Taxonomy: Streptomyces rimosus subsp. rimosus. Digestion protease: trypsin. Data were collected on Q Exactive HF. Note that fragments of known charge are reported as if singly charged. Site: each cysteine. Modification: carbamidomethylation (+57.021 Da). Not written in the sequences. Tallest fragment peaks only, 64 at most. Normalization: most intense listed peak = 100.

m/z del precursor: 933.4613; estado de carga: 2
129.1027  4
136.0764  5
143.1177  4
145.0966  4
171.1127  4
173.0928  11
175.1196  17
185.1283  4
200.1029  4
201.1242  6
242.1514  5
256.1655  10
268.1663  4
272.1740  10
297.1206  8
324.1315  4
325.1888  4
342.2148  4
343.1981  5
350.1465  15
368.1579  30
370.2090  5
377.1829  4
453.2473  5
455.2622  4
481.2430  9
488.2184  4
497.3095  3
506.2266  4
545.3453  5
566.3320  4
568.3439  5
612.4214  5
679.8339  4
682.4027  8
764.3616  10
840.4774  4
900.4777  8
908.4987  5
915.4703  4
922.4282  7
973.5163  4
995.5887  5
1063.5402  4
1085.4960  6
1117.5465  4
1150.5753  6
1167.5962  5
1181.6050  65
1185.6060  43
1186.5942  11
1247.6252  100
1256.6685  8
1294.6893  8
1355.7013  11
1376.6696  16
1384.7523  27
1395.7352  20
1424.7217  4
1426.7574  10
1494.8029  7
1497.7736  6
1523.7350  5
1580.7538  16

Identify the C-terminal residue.
Arginine, i.e. R.

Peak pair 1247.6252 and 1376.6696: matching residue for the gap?
The separation is 129.0444, consistent with glutamate (E) at residue mass 129.0426.

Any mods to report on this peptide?
No reportable modification.

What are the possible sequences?
TAIGFEPSYSMHGLISR, very high, 99%

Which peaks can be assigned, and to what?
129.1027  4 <?>
136.0764  5 <imm Y>
143.1177  4 <?>
145.0966  4 <a2>
171.1127  4 <?>
173.0928  11 <b2>
175.1196  17 <y1>
185.1283  4 <?>
200.1029  4 <?>
201.1242  6 <?>
242.1514  5 <int AIG>
256.1655  10 <?>
268.1663  4 <b3-H2O>
272.1740  10 <?>
297.1206  8 <?>
324.1315  4 <?>
325.1888  4 <b4-H2O>
342.2148  4 <?>
343.1981  5 <b4>
350.1465  15 <?>
368.1579  30 <?>
370.2090  5 <?>
377.1829  4 <?>
453.2473  5 <?>
455.2622  4 <?>
481.2430  9 <?>
488.2184  4 <?>
497.3095  3 <?>
506.2266  4 <?>
545.3453  5 <y5>
566.3320  4 <?>
568.3439  5 <?>
612.4214  5 <?>
679.8339  4 <y12-H2O++>
682.4027  8 <y6>
764.3616  10 <?>
840.4774  4 <?>
900.4777  8 <y8>
908.4987  5 <?>
915.4703  4 <?>
922.4282  7 <?>
973.5163  4 <?>
995.5887  5 <?>
1063.5402  4 <y9>
1085.4960  6 <?>
1117.5465  4 <?>
1150.5753  6 <y10>
1167.5962  5 <?>
1181.6050  65 <?>
1185.6060  43 <?>
1186.5942  11 <?>
1247.6252  100 <y11>
1256.6685  8 <?>
1294.6893  8 <?>
1355.7013  11 <?>
1376.6696  16 <y12>
1384.7523  27 <?>
1395.7352  20 <?>
1424.7217  4 <?>
1426.7574  10 <?>
1494.8029  7 <?>
1497.7736  6 <?>
1523.7350  5 <y13>
1580.7538  16 <y14>

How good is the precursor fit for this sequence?
Calculated m/z 933.4644 implies an error of -3.3 ppm.

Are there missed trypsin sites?
Zero.

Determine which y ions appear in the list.
y1, y5, y6, y8, y9, y10, y11, y12, y13 and y14.

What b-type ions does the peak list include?
b2 and b4.